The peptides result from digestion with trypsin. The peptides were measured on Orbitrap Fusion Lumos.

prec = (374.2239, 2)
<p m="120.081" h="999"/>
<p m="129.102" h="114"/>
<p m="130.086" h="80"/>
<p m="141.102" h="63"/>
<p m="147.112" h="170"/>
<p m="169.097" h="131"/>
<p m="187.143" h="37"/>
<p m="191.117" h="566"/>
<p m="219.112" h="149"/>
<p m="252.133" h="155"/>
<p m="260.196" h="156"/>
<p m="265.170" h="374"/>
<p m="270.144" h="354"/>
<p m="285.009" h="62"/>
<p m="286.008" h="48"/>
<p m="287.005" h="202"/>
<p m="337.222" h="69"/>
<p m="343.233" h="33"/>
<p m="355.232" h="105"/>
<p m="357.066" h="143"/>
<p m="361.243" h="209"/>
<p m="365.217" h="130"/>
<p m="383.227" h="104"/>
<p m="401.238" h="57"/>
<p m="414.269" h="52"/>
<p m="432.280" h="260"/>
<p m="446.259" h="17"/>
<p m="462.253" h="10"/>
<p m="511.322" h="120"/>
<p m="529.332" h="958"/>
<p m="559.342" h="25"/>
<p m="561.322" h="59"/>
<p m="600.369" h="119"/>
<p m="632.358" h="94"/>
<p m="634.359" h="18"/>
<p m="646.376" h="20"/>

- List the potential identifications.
  1) FAPATLK: secure

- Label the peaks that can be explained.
  imm F 120.081, y1-H2O 129.102, y1-NH3 130.086, int. AP-CO 141.102, y1 147.112, int. AP 169.097, a2 191.117, b2 219.112, int. PAT-H2O 252.133, y2 260.196, y5++ 265.170, int. PAT 270.144, y3-H2O 343.233, y3 361.243, prec-H2O++ 365.217, int. PATL 383.227, y4-H2O 414.269, y4 432.280, y5-H2O 511.322, y5 529.332, y6 600.369

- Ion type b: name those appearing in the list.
  b2.

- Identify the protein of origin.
  Dynein heavy chain (SS50377_20700, A0A9P8M0H3), residues 4976 to 4982 (shared; other genes: 1).